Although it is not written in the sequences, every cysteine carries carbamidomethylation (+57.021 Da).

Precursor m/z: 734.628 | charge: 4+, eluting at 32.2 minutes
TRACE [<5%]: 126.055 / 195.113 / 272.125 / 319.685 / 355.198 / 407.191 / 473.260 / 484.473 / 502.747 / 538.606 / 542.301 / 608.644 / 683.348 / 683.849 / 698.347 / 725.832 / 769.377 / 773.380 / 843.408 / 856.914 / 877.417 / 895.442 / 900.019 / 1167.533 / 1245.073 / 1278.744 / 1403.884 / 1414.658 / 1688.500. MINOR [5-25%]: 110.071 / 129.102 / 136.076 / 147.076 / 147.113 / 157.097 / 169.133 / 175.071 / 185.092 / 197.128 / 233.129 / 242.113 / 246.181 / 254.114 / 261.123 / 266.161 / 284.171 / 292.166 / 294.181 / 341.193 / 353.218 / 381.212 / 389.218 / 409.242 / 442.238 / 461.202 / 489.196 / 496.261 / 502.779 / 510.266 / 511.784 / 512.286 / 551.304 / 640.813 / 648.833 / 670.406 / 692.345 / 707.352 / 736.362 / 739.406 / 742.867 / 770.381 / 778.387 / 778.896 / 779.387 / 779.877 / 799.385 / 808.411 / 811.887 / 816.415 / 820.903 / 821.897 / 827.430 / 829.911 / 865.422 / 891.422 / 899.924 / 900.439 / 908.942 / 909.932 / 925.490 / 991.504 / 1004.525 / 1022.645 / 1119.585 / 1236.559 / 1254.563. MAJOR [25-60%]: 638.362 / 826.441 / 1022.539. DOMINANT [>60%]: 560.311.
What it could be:
1. SSPYKPRPPQSSTGSTASPPVSTPVTGHK | 99%
Modifications: none
Calculated monoisotopic mass: 2934.4835 Da
Cleavages seen: 15 of 28
Source protein: Lipoma-preferred partner (LPP, Q93052)
Measured neutral mass: 2934.483 Da
Peak assignments: 110.071 is imm H, 129.102 is y1-H2O, 136.076 is imm Y, 147.076 is a2, 147.113 is y1, 157.097 is int. SP-CO, 169.133 is int. PV-CO, 175.071 is b2, 185.092 is int. SP, 195.113 is int. PP, 197.128 is int. PV, 233.129 is int. PY-CO, 254.114 is b3-H2O, 261.123 is int. PY, 266.161 is y2-H2O, 272.125 is b3, 284.171 is y2, 292.166 is int. YK, 294.181 is int. PPV, 319.685 is y6^2, 341.193 is y3, 355.198 is int. PVTG, 381.212 is int. SPPV, 389.218 is int. PYK, 442.238 is y4, 502.779 is y10-H2O^2, 511.784 is y10^2, 512.286 is y10^2 isotope, 551.304 is y11-H2O^2, 560.311 is y11^2, 638.362 is y6, 698.347 is b13-H2O^2, 707.352 is b13^2, 739.406 is y7, 770.381 is b15-H2O^2, 779.387 is b15^2, 820.903 is b16-H2O^2, 826.441 is y8, 829.911 is b16^2, 856.914 is b17-NH3^2, 865.422 is b17^2, 900.439 is b18-NH3^2, 908.942 is b18^2

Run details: Biological source: Homo sapiens. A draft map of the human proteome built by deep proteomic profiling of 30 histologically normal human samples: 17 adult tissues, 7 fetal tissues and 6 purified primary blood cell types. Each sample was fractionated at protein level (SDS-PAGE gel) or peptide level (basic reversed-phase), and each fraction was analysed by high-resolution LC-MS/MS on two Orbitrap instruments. Recorded for this sample: clinical group: histologically normal; time: adult; material: ovary; extract: basic reversed-phase peptide fractionation; method: basic reversed-phase fractionation, LTQ Orbitrap Elite; fraction: 06. Tandem mass spectra were obtained by HCD.